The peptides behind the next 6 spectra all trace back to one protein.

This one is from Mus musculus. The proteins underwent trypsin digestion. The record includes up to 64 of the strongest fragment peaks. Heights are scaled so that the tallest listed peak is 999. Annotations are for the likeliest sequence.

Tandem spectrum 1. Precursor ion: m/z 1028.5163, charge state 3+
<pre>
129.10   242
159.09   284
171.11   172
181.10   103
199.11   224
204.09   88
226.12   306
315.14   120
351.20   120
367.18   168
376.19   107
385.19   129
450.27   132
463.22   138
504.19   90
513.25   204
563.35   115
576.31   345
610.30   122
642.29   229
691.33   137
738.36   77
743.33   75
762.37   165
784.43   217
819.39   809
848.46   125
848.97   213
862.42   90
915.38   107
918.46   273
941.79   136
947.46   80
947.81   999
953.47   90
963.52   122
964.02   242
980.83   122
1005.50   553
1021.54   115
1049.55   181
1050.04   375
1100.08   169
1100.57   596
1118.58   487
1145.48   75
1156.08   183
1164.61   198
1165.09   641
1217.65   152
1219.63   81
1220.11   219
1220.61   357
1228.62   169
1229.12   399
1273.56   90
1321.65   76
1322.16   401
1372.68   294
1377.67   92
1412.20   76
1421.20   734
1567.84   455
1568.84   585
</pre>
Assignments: y9 (819.39), y12-H2O (1100.57), y17 iso1 (1568.84), y11 (1005.50), y12 (1118.58), y17 (1567.84), y25 2+ iso1 (1229.12), y22 2+ iso1 (1050.04), y25-NH3 2+ iso1 (1220.61), y6 (576.31), b3-H2O (226.12), immonium W (159.09), y10 (918.46), y20 2+ iso1 (964.02), internal-PTWQE (642.29), internal-PT (199.11), y25-NH3 2+ (1220.11), y17 2+ (784.43), y18 2+ iso1 (848.97), internal-PTWQ (513.25), y24-NH3 2+ (1156.08), y22 2+ (1049.55), internal-PT-CO (171.11), y23 2+ (1100.08), y25 2+ (1228.62), internal-PTW-H2O (367.18), y8 (762.37), y13 (1217.65), y5 (463.22), y7 (691.33), internal-PGPVV (450.27), internal-PTW (385.19), y18 2+ (848.46), b6-H2O (610.30), y20 2+ (963.52), internal-PGPV (351.20), internal-WQ (315.14), internal-PGPVVL (563.35), y4 (376.19), internal-PT-H2O (181.10), y25-H2O 2+ (1219.63), b7-H2O (738.36), y26 2+ (1321.65), y28-NH3 2+ (1412.20), internal-PTWQET (743.33)
Call: GSVPTWQETGDTEKPGPVVLSVGADISGSGR
Estimated probability: 0.99
Could also be: none

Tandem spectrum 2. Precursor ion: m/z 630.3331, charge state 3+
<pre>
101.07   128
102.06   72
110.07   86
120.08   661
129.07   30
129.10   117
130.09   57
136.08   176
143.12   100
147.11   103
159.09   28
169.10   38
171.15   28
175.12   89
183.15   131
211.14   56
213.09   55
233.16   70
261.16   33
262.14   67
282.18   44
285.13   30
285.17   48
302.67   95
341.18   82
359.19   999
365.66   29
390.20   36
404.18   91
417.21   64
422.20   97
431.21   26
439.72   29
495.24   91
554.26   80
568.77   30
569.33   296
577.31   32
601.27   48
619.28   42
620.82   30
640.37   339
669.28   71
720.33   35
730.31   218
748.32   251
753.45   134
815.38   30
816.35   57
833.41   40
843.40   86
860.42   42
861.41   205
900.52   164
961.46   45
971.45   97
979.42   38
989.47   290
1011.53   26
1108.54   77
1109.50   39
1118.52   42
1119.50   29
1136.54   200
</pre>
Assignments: y3 (359.19), immonium F (120.08), y6 (640.37), y5 (569.33), b8 (989.47), b6 (748.32), b6-H2O (730.31), b7 (861.41), b9 (1136.54), y8 (900.52), y7 (753.45), internal-PI-CO (183.15), immonium Q (101.07), y1-H2O (129.10), y1 (147.11), b8-H2O (971.45), b8 2+ (495.24), b7-H2O (843.40), y3-H2O (341.18), a9 (1108.54), a1 (102.06), internal-FI-CO (233.16), y2 (262.14), y1-NH3 (130.09), internal-PI (211.14), internal-PD (213.09), b5-H2O (601.27), y5 2+ (285.17), internal-IAP (282.18), b5 (619.28), b9-H2O (1118.52), a7 (833.41), internal-AP (169.10), a6 (720.33), internal-FI (261.16), b9 2+ (568.77), b6-H2O 2+ (365.66), b9-NH3 (1119.50), b7 2+ (431.21)
Call: EGFREEIQFIAPIPDK
Estimated probability: 0.99
Could also be: none

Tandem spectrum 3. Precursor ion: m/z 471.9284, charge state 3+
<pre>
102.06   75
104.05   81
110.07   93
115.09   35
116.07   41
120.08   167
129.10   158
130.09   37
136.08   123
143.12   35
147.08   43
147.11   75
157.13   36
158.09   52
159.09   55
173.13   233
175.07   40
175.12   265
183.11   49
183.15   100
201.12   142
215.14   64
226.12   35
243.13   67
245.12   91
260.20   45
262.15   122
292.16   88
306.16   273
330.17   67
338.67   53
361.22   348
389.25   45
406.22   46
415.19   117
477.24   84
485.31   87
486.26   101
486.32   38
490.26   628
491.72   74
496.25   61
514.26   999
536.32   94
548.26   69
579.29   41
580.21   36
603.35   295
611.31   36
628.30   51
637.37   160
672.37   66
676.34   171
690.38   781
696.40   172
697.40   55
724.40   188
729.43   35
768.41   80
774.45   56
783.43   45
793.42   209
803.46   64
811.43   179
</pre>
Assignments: b4 (514.26), y6 (690.38), y4 (490.26), y3 (361.22), y5 (603.35), b5 2+ (306.16), y1 (175.12), internal-IS-CO (173.13), b7-H2O (793.42), b6 (724.40), b7 (811.43), a6 (696.40), internal-IS (201.12), y2 (262.15), b3 (415.19), a4 (486.26), y2-NH3 (245.12), a1 (102.06), internal-SLE (330.17), internal-LE (243.13), y6-H2O (672.37), y7 (803.46), internal-LE-CO (215.14), b4-H2O (496.25), y1-NH3 (158.09), internal-IS-H2O (183.11), b7 2+ (406.22), a7 (783.43), b5 (611.31)
Call: EREVPISLEVSR
Estimated probability: 0.99
Could also be: none

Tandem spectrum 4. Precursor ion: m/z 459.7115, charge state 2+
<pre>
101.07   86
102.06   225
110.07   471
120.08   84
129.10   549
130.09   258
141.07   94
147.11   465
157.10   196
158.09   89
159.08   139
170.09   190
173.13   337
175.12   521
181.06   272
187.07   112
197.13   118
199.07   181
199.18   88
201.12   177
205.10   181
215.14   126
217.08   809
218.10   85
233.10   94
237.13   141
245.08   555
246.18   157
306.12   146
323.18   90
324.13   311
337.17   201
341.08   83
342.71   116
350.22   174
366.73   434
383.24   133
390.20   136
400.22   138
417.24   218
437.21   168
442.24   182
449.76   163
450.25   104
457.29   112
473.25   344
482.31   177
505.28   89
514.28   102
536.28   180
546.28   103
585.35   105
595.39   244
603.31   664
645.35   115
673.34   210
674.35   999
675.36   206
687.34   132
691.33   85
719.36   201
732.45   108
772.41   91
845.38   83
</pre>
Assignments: y6 (674.35), a2 (217.08), y5 (603.31), b2 (245.08), y1 (175.12), immonium E (102.06), y3 (417.24), y1-NH3 (158.09)
Call: DEAGEIER
Estimated probability: 0.98
Could also be: none

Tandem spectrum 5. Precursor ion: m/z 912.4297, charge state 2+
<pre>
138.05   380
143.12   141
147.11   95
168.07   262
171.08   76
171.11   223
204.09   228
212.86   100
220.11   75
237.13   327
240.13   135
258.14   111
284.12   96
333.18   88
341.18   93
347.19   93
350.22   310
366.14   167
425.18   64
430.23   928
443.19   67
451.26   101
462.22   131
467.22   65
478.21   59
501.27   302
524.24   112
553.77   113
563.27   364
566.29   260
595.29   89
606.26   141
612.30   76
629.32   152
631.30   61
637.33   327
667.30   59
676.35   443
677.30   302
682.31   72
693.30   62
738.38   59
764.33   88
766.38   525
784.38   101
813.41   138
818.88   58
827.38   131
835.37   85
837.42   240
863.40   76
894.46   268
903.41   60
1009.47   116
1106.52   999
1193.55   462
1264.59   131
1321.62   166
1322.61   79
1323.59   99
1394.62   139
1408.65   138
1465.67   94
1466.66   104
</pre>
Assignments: y11 (1106.52), y4 (430.23), y7 (766.38), y12 (1193.55), y5 (501.27), y8 (837.42), b2 (171.11), y14 (1321.62), y6 (629.32), internal-PGDAHQ (606.26), a2 (143.12), b16 (1394.62), y15 (1408.65), b3-H2O (240.13), y13 (1264.59), y18 2+ (827.38), y10 (1009.47), y11 2+ (553.77), b3 (258.14), b15 (1323.59), internal-PGE (284.12), y1 (147.11), y16 (1465.67), b4-H2O (341.18), y3 (333.18), y6-NH3 (612.30), b8 (631.30), internal-PGDAH (478.21)
Call: VASTGSGASPGDAHQAPGEK
Estimated probability: 0.99
Could also be: none

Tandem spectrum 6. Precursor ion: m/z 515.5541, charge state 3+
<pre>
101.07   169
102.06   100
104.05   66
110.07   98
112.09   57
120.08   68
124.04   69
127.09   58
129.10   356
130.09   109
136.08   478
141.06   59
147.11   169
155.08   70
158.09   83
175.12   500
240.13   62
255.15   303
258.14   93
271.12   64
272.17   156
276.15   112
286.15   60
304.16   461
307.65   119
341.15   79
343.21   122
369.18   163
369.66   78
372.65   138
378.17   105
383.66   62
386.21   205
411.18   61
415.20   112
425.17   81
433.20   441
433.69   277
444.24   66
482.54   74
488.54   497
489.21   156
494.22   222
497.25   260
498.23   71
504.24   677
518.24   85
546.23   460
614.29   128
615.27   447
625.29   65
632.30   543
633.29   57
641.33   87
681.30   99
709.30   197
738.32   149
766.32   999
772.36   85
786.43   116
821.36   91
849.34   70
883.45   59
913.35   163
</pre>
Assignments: b6 (766.32), y4 (504.24), y5 (632.30), y1 (175.12), immonium Y (136.08), y2 (304.16), b4 (546.23), y5-NH3 (615.27), y3 (433.20), precursor-CH4SO 3+ (494.22), b5 (709.30), immonium Q (101.07), b7 (913.35), a6 (738.32), y5-H2O (614.29), y5-H2O 2+ (307.65), y3-H2O (415.20), immonium E (102.06), a5 (681.30), a4 (518.24), y7-CH4SO (772.36), y1-NH3 (158.09), immonium M (104.05), b2-NH3 (271.12), b6 2+ (383.66), y2-H2O (286.15), immonium R-NH3 (112.09)
Call: MREEYGM[+15.9949]QAEER
Estimated probability: 0.99
Could also be: none

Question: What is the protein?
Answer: Synemin (Synm, Q70IV5).